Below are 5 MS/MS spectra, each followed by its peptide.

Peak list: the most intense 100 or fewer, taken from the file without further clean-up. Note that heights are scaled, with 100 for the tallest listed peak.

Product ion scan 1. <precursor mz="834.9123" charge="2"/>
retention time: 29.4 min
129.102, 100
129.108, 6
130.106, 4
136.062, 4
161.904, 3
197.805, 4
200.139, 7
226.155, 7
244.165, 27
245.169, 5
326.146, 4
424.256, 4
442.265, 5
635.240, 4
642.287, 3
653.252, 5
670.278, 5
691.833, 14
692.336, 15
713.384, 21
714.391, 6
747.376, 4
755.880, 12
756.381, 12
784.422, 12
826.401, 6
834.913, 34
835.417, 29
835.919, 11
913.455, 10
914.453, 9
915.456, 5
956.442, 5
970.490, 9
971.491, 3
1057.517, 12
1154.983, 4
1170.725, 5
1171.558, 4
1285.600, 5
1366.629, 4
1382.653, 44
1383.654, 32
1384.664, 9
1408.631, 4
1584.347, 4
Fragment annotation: y2 +PK = 244.165, y4 +PT = 442.265, y7 +PSS = 713.384, y8 +A = 784.422, y9 +E = 913.455, y10 +G = 970.490, y11 +S = 1057.517, y12 +N = 1171.558, y13 +N = 1285.600, y14 +P = 1382.653, y14^2+ = 691.833, y15^2+ +K = 755.880, b10 = 956.442, y1-H2O = 129.102, y2-H2O = 226.155, y4-H2O = 424.256, b15-NH3 = 1408.631, p-NH3^2+ = 826.401, p^2+ = 834.913, int(AK) = 200.139, int(PNN) = 326.146, y1-H2O 13C = 130.106, y2 13C = 245.169, y14^2+ 13C = 692.336, y7 13C = 714.391, y15^2+ 13C = 756.381, p^2+ 13C = 835.417, p^2+ 13C2 = 835.919, y9 13C = 914.453, y9 13C2 = 915.456, y10 13C = 971.491, y14 13C = 1383.654, y14 13C2 = 1384.664
Proposed sequence: SAKPNNSGEAPSSPTPK
Match confidence: secure, 99%
Other contenders: none in contention

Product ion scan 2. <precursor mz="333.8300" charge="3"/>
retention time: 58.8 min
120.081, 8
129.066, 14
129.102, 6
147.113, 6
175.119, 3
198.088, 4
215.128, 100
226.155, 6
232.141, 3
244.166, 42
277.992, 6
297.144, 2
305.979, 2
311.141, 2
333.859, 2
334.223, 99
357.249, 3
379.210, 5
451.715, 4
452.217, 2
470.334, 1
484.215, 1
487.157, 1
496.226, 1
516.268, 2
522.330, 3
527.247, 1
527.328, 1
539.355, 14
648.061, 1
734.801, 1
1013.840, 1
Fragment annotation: y1 +R = 175.119, y2 +G = 232.141, y3 +F = 379.210, y4 +H = 516.268, y7^2+ +DRD = 451.715, b4 = 484.215, b5^2+ +H = 311.141, imm(F) = 120.081, y7^2+ 13C = 452.217
Proposed sequence: PDRDHFGR
Match confidence: probable, 90%
Other contenders: none in contention

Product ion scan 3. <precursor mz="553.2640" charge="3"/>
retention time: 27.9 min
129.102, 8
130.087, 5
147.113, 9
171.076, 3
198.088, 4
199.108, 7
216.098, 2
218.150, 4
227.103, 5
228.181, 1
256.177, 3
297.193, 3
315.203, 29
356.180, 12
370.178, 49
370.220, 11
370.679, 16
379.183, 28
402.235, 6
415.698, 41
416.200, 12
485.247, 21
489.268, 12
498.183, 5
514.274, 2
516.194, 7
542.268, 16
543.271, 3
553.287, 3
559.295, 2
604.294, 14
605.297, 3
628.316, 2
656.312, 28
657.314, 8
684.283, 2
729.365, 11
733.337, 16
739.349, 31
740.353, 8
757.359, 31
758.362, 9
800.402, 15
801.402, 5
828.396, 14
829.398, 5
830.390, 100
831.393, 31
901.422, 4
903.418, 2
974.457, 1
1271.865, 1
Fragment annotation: y1 +K = 147.113, y2 +A = 218.150, y3 +P = 315.203, y4 +S = 402.235, y5 +S = 489.268, y6 +D = 604.294, y7 +E = 733.337, y8 +P = 830.390, y8^2+ = 415.698, y9 +A = 901.422, b2 +RV = 256.177, b3 +N = 370.220, b4 +N(deam) = 485.247, b5 +G = 542.268, b6 +N = 656.312, b7 +T = 757.359, b7^2+ = 379.183, b8 +A = 828.396, y1-H2O = 129.102, y1-NH3 = 130.087, y3-H2O = 297.193, b7-H2O = 739.349, b7-H2O^2+ = 370.178, a2 = 228.181, a5 = 514.274, a6 = 628.316, a7 = 729.365, a8 = 800.402, p^2+ = 829.398, int(NT-H2O) = 198.088, int(PE-CO) = 199.108, int(NT) = 216.098, int(PE) = 227.103, int(PEDSS) = 516.194, b7-H2O^2+ 13C = 370.679, y8^2+ 13C = 416.200, b5 13C = 543.271, y6 13C = 605.297, b6 13C = 657.314, b7-H2O 13C = 740.353, b7 13C = 758.362, a8 13C = 801.402, y8 13C = 831.393
Proposed sequence: RVNN(deam)GNTAPEDSSPAK
Match confidence: secure, 98%
Other contenders: none in contention

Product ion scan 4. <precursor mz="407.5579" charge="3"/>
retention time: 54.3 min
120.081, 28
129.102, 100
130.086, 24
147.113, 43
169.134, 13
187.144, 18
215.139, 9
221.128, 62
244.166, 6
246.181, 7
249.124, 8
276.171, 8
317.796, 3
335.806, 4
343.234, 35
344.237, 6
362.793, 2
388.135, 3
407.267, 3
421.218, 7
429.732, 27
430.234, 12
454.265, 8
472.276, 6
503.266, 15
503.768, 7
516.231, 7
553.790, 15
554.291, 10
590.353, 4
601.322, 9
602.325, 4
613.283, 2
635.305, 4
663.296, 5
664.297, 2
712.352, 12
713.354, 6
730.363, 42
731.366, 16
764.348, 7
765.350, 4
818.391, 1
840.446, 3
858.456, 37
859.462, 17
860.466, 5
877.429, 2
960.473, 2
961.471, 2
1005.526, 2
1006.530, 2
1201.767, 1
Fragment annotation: y1 +K = 147.113, y7 = 877.429, y8 +K = 1005.526, y8^2+ = 503.266, y9^2+ +T = 553.790, b2 +LT = 215.139, b3 +K = 343.234, b4 +E = 472.276, y1-H2O = 129.102, y1-NH3 = 130.086, b4-H2O = 454.265, a2 = 187.144, b3 13C = 344.237, y8^2+ 13C = 503.768, y9^2+ 13C = 554.291, y8 13C = 1006.530
Proposed sequence: LTKEQDETKK selected as M+1
Match confidence: secure, 98%
Other contenders: none in contention

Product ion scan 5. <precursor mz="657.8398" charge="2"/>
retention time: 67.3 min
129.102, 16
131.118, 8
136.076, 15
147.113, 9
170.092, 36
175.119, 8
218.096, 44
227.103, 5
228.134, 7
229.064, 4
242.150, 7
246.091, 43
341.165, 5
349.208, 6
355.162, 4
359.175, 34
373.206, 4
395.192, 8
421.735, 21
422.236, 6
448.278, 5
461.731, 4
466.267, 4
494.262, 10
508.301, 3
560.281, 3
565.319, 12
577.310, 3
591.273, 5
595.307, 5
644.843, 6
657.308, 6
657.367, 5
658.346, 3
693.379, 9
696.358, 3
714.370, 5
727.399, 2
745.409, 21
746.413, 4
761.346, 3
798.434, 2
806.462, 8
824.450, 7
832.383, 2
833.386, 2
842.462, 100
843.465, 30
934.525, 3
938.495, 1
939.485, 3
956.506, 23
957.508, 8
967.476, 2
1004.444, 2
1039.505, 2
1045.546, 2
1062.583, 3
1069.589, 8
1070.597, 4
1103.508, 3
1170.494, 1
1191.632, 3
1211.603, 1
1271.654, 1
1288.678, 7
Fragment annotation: y1 +K = 147.113, y3 +TT = 349.208, y4 +V = 448.278, y7 +PAE = 745.409, y7^2+ = 373.206, y8 +P = 842.462, y8^2+ = 421.735, y9 +N = 956.506, y10 +L = 1069.589, b2 +NM = 246.091, b3 +L = 359.175, y1-H2O = 129.102, y7-H2O = 727.399, y8-H2O = 824.450, y9-H2O = 938.495, y9-NH3 = 939.485, b2-NH3 = 229.064, b3-H2O = 341.165, a2 = 218.096, int(LN) = 228.134, int(PPAE) = 395.192, int(PPAEV) = 494.262, int(PPAEVT) = 595.307, y8^2+ 13C = 422.236, y7 13C = 746.413, y8 13C = 843.465, y9 13C = 957.508, y10 13C = 1070.597
Proposed sequence: NMLNPPAEVTTK
Match confidence: secure, 99%
Other contenders: none in contention

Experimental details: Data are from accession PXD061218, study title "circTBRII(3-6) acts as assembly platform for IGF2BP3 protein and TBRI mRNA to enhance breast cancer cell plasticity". Material from Homo sapiens was analysed. Experimental condition: strain: MDA-MB-231; material: cell lysate; extract: RNA pull-down with biotinylated antisense probe, on-bead tryptic digest. Protein digestion was performed with trypsin. Fragment spectra were generated by HCD and measured on Orbitrap Exploris 480.